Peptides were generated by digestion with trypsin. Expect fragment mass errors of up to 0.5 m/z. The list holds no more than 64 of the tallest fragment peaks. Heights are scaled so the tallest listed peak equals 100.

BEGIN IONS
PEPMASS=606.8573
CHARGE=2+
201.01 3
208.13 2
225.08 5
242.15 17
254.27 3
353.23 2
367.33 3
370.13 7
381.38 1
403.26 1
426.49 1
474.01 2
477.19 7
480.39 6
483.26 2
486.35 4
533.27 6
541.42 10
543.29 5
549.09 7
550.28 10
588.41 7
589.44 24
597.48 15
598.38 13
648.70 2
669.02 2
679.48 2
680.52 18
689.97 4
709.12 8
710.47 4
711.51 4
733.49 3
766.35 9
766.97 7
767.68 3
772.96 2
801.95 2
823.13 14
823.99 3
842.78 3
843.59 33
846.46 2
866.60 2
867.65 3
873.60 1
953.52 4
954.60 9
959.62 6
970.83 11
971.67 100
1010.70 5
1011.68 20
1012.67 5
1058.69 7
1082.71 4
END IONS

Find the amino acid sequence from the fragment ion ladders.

Precursor (2+) at m/z 606.8573: neutral mass 1211.700 Da.

y-ion series, C-terminus onward, starting at 19.018 (water plus a proton):
y 254.27: +235.25 = residues left unassigned
y 367.33: +113.06 = L/I
y 480.39: +113.06 = L/I
y 680.52: +200.13 = a gap, perhaps A + E, or L/I + S, or T + V
y 843.59: +163.07 = Y
y 971.67: +128.08 = K/Q
From the final y ion to the full peptide (MH+): 241.04 = a gap, perhaps K/Q + L/I

Starting from a proton (1.007), the b series reads from the N-terminus:
b2 242.15: +241.14 = a gap, perhaps K/Q + L/I
b3 370.13: +127.98 = K/Q
b4 533.27: +163.14 = Y
b6 733.49: +200.22 = a gap, perhaps A + E, or L/I + S, or T + V
b7 846.46: +112.97 = L/I
b8 959.62: +113.16 = L/I
b9 1058.69: +99.07 = V
Beyond the last b ion, up to the whole peptide (MH+, less water): 136.01 = residues left unassigned

Together the steps give [gap 241.14](K/Q)Y[gap 200.22]LLV[gap 136.01], with each open stretch written as its mass. Read L as L or I.

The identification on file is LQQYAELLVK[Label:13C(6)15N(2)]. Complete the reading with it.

- LQ: calculated 241.143, observed 241.14
- AE: calculated 200.080, observed 200.22
- K[Label:13C(6)15N(2)]: calculated 136.109, observed 136.01
Peptide mass: 1211.701 Da (calculated).

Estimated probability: 99%
Fragment assignments: y2 254.27, y3 367.33, y4 480.39, y6 680.52, y7 843.59, y8 971.67, y8²⁺ 486.35, y9²⁺ 550.28, b2 242.15, b3 370.13, b4 533.27, b6 733.49, b7 846.46, b8 959.62, b9 1058.69, y8-NH3 954.60, y9-NH3 1082.71, y9-H2O²⁺ 541.42, b3-NH3 353.23